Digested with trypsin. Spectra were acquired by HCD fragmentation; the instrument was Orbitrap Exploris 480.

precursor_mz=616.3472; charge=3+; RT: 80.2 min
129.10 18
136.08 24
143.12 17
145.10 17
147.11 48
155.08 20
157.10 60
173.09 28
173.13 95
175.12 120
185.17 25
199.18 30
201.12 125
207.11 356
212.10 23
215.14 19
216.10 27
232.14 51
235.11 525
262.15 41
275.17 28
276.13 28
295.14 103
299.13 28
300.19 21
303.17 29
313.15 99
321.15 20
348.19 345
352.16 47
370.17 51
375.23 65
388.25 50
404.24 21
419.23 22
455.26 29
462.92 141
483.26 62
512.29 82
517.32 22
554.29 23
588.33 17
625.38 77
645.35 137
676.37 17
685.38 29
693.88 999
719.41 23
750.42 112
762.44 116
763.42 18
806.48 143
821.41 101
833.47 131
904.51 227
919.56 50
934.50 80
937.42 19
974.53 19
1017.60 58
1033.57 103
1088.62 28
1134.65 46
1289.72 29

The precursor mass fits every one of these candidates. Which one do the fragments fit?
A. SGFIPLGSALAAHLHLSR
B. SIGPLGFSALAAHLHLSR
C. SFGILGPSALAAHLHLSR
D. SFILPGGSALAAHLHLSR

D, peptide SFILPGGSALAAHLHLSR. b and y ions with a match: 11 for A, 12 for B, 12 for C and 17 for D.

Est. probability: 0.99
Peak assignments:
  175.12 y1
  262.15 y2
  375.23 y3
  512.29 y4
  625.38 y5
  762.44 y6
  833.47 y7
  904.51 y8
  1017.60 y9
  1088.62 y10
  588.33 y11++
  1289.72 y13
  645.35 y13++
  693.88 y14++
  750.42 y15++
  235.11 b2
  348.19 b3
  685.38 y14-NH3++
  207.11 a2
  155.08 int. PG
  173.13 int. LS-CO
  201.12 int. LS
  212.10 int. PGG
  216.10 int. GSA
  299.13 int. PGGS
  370.17 int. PGGSA
  483.26 int. PGGSAL